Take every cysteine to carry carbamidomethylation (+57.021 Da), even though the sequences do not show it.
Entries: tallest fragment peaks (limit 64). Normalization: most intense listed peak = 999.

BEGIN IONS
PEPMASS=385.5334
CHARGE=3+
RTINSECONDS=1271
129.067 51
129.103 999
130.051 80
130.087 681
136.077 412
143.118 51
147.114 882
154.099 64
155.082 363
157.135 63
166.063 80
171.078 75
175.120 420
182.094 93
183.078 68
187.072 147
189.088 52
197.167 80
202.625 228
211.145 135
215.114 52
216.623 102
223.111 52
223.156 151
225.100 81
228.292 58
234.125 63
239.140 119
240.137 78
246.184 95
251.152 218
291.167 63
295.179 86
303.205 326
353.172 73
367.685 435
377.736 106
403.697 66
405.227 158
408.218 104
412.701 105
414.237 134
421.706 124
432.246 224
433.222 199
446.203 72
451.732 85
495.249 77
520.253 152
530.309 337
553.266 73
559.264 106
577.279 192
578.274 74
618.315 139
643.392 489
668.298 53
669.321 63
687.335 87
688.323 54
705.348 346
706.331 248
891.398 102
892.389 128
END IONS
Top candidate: QALHSGEEGVK [99%]
Modified residues: none
Chemical formula: C48H79N15O18
Theoretical neutral mass: 1153.5728 Da
Mass error: +4.9 ppm
Bonds covered: 7 of 10
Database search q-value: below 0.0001
Protein match: Replication protein A middle subunit (BmRPA2, Q5TLD2)
Position in protein: 41-51
Organism: Bombyx mori
Precursor neutral mass: 1153.578 Da
Order not fixed by the main ion series: Q1-L3, G6-E7
Fragment assignments:
- y1-H2O+, 129.103
- y1+, 147.114
- y1-NH3+, 130.087
- y7+, 705.348
- y3+, 303.205
- b7-NH3+, 706.331
- y4+, 432.246
- b4-NH3+, 433.222
- b6-NH3+, 577.279
- b5-NH3+, 520.253
- y6+, 618.315
- y4-H2O+, 414.237
- b9-NH3+, 892.389
- y8++, 421.706
- y8-H2O++, 412.701
- y4++, 216.623
- b9-H2O+, 891.398
- y2+, 246.184
- b2-H2O+, 182.094
- y7-H2O+, 687.335
- b3-H2O+, 295.179
- y7++, 353.172
- b9-H2O++, 446.203
- b2-NH3+, 183.078
- y7-NH3+, 688.323

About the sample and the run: Sample organism: Bombyx mori. Recorded for this sample: material: whole animal; time: egg, freshly laid (white); stage: egg. The digesting enzyme was trypsin. The peptide ions were fragmented by HCD; the mass spectrometer was Orbitrap Exploris 480.